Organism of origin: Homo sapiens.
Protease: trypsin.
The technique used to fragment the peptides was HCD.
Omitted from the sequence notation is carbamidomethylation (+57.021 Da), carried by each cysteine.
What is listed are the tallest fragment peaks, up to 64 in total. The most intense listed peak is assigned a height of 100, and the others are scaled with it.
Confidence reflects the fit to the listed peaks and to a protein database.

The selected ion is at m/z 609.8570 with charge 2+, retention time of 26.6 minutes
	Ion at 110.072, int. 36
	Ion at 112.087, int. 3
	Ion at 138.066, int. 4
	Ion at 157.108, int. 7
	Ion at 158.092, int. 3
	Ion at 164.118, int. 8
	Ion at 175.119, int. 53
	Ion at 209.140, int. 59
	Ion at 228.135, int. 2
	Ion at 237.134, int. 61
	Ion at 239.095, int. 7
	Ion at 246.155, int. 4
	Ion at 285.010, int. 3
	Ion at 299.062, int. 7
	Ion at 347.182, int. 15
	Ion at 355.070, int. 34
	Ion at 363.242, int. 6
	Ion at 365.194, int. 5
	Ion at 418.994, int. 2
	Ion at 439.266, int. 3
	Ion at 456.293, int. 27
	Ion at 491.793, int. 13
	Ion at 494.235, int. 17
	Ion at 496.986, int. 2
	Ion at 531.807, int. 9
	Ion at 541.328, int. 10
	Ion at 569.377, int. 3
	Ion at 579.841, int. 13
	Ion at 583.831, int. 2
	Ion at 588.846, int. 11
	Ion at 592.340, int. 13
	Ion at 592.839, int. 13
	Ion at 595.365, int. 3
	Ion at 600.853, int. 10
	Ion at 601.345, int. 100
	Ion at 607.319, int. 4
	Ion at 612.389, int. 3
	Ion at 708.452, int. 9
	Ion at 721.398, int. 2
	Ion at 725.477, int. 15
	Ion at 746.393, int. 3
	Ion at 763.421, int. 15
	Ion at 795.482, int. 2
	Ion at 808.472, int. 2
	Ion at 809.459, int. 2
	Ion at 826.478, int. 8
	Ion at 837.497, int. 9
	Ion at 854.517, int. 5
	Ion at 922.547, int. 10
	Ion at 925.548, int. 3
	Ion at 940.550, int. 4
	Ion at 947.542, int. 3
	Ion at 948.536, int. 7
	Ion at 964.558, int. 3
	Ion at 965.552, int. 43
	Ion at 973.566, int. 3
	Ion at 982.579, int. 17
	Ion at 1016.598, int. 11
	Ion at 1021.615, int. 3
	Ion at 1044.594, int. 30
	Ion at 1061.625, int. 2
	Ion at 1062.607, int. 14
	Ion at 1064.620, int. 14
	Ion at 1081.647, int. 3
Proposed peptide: HVQELRPIAR
How sure: near certain, 99%
Other candidates: nothing close
Mods: none
Species: Homo sapiens
Order not shown by the fragments: P7-I8
Peaks accounted for: 601.345 = precursor-NH3++, 237.134 = b2, 209.140 = a2, 175.119 = y1, 965.552 = y8-NH3, 110.072 = immonium H, 1044.594 = b9, 456.293 = y4, 494.235 = b4, 982.579 = y8, 763.421 = b6, 725.477 = y6, 347.182 = b3-H2O, 1064.620 = y9-NH3, 491.793 = y8++, 1016.598 = a9, 600.853 = precursor-H2O++, 541.328 = y9++, 708.452 = y6-NH3, 837.497 = y7-NH3, 157.108 = y1-H2O, 363.242 = y6++, 365.194 = b3, 854.517 = y7, 607.319 = b5, 246.155 = y2, 746.393 = b6-NH3, 1081.647 = y9, 595.365 = y5-NH3, 158.092 = y1-NH3, 112.087 = immonium R-NH3, 973.566 = b8, 439.266 = y4-NH3, 612.389 = y5, 228.135 = int(VQ)